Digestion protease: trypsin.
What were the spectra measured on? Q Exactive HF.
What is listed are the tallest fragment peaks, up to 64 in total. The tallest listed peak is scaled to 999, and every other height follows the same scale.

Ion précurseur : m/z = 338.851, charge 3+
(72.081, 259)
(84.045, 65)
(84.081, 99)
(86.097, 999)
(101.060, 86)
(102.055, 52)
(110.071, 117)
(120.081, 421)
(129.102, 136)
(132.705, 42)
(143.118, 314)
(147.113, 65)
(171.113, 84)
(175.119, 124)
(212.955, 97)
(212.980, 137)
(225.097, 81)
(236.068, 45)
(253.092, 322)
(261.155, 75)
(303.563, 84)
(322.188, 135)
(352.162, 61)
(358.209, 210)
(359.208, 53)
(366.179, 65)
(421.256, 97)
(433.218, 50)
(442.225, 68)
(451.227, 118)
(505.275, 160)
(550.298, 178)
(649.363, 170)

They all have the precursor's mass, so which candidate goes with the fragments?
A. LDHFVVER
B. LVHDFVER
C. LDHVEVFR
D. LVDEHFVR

It's C: LDHVEVFR.

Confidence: confident, 99%
Marked peaks:
72.081 → imm(V)
84.045 → imm(E-18)
86.097 → imm(L/I)
102.055 → imm(E)
110.071 → imm(H)
120.081 → imm(F)
175.119 → y1
225.097 → internal DH-28
253.092 → internal DH
322.188 → y2
352.162 → internal DHV
366.179 → b3
421.256 → y3
442.225 → y7-18^2
451.227 → y7^2
550.298 → y4
649.363 → y5